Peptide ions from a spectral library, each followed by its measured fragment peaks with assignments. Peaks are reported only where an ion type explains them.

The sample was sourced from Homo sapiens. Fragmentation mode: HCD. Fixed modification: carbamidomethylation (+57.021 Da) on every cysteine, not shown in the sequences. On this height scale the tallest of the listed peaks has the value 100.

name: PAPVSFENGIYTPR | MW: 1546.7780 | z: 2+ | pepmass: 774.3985
mass	Relative	annotation
120.081	7	imm(F)
136.077	14	imm(Y)
141.103	17	a2
169.098	29	b2
169.135	61	internal-PV-CO
175.120	20	y1
197.130	25	internal-PV
244.094	8	internal-EN
255.147	7	y2-NH3
266.152	15	b3
272.173	20	y2
284.162	16	internal-PVS
373.223	15	y3
536.288	18	y4
690.349	13	y12++
706.395	22	y6
820.441	33	y7
931.469	6	y8-H2O
949.481	32	y8
1096.546	33	y9
1166.553	8	y10-NH3
1183.579	100	y10
1282.645	12	y11
1379.706	17	y12
$$$$
Chance of being right: 0.99

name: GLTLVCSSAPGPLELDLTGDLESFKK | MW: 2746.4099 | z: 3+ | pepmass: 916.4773
mass	Relative	annotation
129.102	43	y1-H2O
133.042	12	imm(C(cam))
143.118	12	a2
147.112	11	y1
171.112	15	b2
187.143	20	internal-LT-CO
215.138	30	internal-LT
254.149	68	b3-H2O
272.160	67	b3
275.207	17	y2
340.186	13	internal-PLE
365.216	24	internal-PGPL
367.232	43	b4-H2O
385.244	20	b4
494.262	22	internal-PGPLE
509.310	12	y4
751.433	26	y6
852.965	15	y15++
923.495	21	y8
929.990	100	y17++
965.513	25	y18++
1024.551	42	y9
1137.617	27	y10
$$$$
Chance of being right: 0.99